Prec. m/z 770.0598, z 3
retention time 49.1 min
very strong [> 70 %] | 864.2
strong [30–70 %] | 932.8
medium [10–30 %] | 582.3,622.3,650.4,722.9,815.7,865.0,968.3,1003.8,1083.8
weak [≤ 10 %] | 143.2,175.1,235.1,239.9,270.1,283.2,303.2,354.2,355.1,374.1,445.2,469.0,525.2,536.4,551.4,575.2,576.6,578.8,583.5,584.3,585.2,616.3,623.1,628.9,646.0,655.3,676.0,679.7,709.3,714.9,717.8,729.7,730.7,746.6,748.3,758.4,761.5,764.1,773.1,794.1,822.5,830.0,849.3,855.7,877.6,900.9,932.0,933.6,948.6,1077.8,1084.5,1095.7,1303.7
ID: AAC(+57.02)AAHPGIRPALAEGDFSQLR 99%
Modified residues: carbamidomethylation on C3; Monoisotopic mass: 2307.1542 Da; Precursor mass error: +1.4 ppm; Matched intensity: 65%; Observed mass: 2307.158 Da
Peak assignments:
143.2 → b2
175.1 → y1
303.2 → b3
374.1 → b4
445.2 → b5
582.3 → b6
583.5 → b6 isotope
622.3 → y17^3
650.4 → y5
722.9 → y20^3
746.6 → y21^3
815.7 → y15^2
822.5 → y7
830.0 → b17^2
864.2 → y16^2
932.8 → y17^2
968.3 → y18^2
1003.8 → y19^2
1083.8 → y20^2
1303.7 → y12

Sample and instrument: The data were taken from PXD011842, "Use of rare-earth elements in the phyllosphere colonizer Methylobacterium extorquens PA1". In terms of species, the sample is from Methylorubrum extorquens PA1. Experimental condition: strain: PA1; material: bacterial cells. The proteins underwent trypsin digestion. Mass spectrometer: Orbitrap Fusion. Fragmentation method: HCD. Expect fragment mass errors of up to 0.5 m/z.